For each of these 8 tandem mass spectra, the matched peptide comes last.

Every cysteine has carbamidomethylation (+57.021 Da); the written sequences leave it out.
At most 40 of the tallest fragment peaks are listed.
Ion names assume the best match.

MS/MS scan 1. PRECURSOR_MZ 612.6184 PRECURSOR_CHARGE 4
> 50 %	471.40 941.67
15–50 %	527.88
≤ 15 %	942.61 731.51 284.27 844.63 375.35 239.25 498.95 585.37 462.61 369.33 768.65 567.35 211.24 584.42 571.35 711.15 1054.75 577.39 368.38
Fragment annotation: 375.35 y3 | 471.40 b3 | 527.88 b9++ or y9++ | 941.67 y8 | 942.61 y8 M+1
Ranking:
1. [+42.0106]-ELWPCLAAALLLLLLLVQLSR (90%)
Modified residues: acetylation on the N-terminus; Theoretical neutral mass: 2446.4386 Da; Precursor error: +2.4 ppm; Taxon: Homo sapiens; Stretches of unproven order: E1-W3, P4-L13, L14-Q18, L19-R21

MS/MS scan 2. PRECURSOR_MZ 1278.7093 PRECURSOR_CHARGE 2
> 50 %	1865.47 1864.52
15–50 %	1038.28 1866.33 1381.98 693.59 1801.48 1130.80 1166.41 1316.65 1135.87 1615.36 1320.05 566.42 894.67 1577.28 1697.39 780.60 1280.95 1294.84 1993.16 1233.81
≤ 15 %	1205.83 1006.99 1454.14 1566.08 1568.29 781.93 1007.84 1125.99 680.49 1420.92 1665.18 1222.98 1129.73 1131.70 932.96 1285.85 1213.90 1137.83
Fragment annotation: 566.42 y4 | 693.59 b7 | 780.60 y6 | 932.96 y16++ | 1137.83 b11 | 1205.83 y10
Ranking:
1. LLAGQPLPAEM[+15.9949]TLAQLLTLLYDR (90%)
Modified residues: oxidation on M11; Theoretical neutral mass: 2555.4033 Da; Precursor error: +0.3 ppm; Taxon: Homo sapiens; Stretches of unproven order: L1-L7, P8-M11, T12-L13, A14-L17, T18-L19, L20-R23

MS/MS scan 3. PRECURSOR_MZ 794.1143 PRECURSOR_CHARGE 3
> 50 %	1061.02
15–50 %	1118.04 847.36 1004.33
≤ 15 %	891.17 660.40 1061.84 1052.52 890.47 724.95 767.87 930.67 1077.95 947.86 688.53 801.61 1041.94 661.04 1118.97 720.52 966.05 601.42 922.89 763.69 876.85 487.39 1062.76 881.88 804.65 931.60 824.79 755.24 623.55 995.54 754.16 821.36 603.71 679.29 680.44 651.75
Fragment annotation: 487.39 y4 | 601.42 y5 | 660.40 b13++ | 688.53 y6 | 801.61 y7 | 847.36 b16++ | 890.47 b17++ | 930.67 y8 | 931.60 y8 M+1 | 947.86 b18++ | 1004.33 b19++ or y19-H2O++ | 1061.02 b20++ | 1118.04 b21++
Ranking:
1. KNLAGPVEIIGNIMEISNLLNK (99%)
Modified residues: none; Theoretical neutral mass: 2379.3196 Da; Precursor error: +0.6 ppm; Taxon: Homo sapiens; Stretches of unproven order: K1-I13

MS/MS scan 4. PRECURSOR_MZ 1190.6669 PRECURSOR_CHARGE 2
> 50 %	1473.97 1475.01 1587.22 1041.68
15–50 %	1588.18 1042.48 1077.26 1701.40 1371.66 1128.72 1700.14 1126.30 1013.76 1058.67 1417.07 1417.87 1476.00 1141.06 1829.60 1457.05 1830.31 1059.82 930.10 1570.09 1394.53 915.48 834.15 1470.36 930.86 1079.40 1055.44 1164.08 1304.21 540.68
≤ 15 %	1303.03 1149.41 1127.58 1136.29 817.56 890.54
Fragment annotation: 890.54 b9-NH3 | 915.48 y16++ | 1041.68 y19++ | 1058.67 y9 | 1059.82 y9 M+1 | 1077.26 y20++ | 1303.03 y11 | 1417.07 y12 | 1457.05 y13-NH3 | 1473.97 y13 | 1475.01 y13 M+1 | 1570.09 y14-NH3 | 1587.22 y14 | 1588.18 y14 M+1 | 1700.14 y15
Ranking:
1. NLAGPVEIIGNIMEISNLLNKK (90%)
Modified residues: none; Theoretical neutral mass: 2379.3196 Da; Precursor error: -0.1 ppm; Taxon: Homo sapiens; Stretches of unproven order: N1-L2, G4-V6, I12-M13, E14-K22

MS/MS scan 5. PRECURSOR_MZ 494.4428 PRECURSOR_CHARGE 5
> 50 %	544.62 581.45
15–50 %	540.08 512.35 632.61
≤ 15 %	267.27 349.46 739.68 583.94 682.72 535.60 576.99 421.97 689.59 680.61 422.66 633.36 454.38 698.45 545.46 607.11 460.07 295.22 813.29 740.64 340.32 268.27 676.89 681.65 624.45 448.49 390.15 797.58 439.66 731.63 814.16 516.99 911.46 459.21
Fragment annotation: 267.27 a2 | 295.22 b2 | 349.46 y6++ | 583.94 y10++ | 632.61 y11++ | 633.36 b5-H2O | 689.59 y12++
Ranking:
1. FFEARPEDVNPPKEDYGSSKR (99%)
Modified residues: none; Theoretical neutral mass: 2467.1768 Da; Precursor error: +0.3 ppm; Taxon: Homo sapiens; Stretches of unproven order: E3-V9, P12-D15, Y16-R21

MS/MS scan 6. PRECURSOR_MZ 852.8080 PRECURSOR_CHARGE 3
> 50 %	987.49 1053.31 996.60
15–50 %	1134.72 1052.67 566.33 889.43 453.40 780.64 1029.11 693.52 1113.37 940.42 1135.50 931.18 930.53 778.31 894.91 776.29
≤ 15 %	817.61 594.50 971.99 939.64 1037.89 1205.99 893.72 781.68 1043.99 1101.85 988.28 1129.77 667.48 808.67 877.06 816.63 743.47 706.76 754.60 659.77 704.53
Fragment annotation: 453.40 y3 | 566.33 y4 | 667.48 b13-H2O++ | 693.52 b7 | 776.29 b15++ | 780.64 y6 | 781.68 y6 M+1 | 889.43 b17++ | 893.72 y7 | 939.64 b18++ | 987.49 b19-H2O++ | 1037.89 y18++ | 1052.67 b20++ | 1101.85 y19++ | 1134.72 y9 | 1205.99 y10
Ranking:
1. LLAGQPLPAEM[+15.9949]TLAQLLTLLYDR (99%)
Modified residues: oxidation on M11; Theoretical neutral mass: 2555.4033 Da; Precursor error: -0.4 ppm; Taxon: Homo sapiens; Stretches of unproven order: L1-G4, P6-L7, P8-L13, Y21-R23

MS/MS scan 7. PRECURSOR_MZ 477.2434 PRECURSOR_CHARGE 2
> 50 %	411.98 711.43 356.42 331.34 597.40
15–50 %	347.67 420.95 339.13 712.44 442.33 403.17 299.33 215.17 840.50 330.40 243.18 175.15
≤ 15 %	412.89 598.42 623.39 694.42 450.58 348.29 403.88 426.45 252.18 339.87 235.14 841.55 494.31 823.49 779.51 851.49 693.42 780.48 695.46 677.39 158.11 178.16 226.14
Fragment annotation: 158.11 y1-NH3 | 175.15 y1 | 215.17 a2 | 226.14 b2-NH3 | 243.18 b2 | 299.33 y5++ | 331.34 y3 | 356.42 y6++ | 420.95 y7++ | 442.33 y4-H2O | 494.31 b4 | 597.40 y5 | 598.42 y5 M+1 | 623.39 b5 | 693.42 y6-H2O | 694.42 y6-NH3 | 695.46 y6-NH3 M+1 | 711.43 y6 | 712.44 y6 M+1 | 779.51 b7 | 823.49 y7-NH3 | 840.50 y7 | 841.55 y7 M+1
Ranking:
1. IENHEGVR (90%)
Modified residues: none; Theoretical neutral mass: 952.4726 Da; Precursor error: -0.4 ppm; Taxon: Homo sapiens; Stretches of unproven order: G6-V7

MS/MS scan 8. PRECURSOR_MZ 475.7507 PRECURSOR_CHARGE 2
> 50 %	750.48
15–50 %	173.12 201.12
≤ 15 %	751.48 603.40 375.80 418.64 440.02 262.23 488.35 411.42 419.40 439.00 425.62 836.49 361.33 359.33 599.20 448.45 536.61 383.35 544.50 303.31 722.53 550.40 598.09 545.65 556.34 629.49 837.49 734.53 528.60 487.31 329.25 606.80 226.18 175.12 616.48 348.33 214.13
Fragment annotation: 173.12 a2 | 175.12 y1 | 201.12 b2 | 348.33 b3 | 359.33 y3 | 375.80 y6++ | 488.35 y4 | 603.40 y5 | 750.48 y6 | 751.48 y6 M+1
Ranking:
1. TVFDEAIR (95%)
Modified residues: none; Theoretical neutral mass: 949.4869 Da; Precursor error: -0.1 ppm; Stretches of unproven order: T1-V2, A6-I7

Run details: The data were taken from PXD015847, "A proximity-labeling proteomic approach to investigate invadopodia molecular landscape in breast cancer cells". Derived from Homo sapiens. BioID proximity biotinylation was used to map the in-cell neighbours of the invadopodia protein Tks5 in MDA-MB-231 breast cancer cells seeded on gelatin. Biotinylated proteins captured from cells expressing full-length Tks5-BirA*, PX-domain-deleted Tks5-BirA* (short form, not localized to invadopodia) or BirA* alone were compared by label-free quantification, with biological duplicates each injected three times. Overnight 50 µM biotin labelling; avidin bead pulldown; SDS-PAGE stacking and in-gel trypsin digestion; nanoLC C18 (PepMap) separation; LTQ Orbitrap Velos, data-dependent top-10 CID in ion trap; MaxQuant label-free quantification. Cleavage enzyme: trypsin. Data acquired on LTQ Orbitrap Velos. MS2 resolution: low (0.5 m/z tolerance).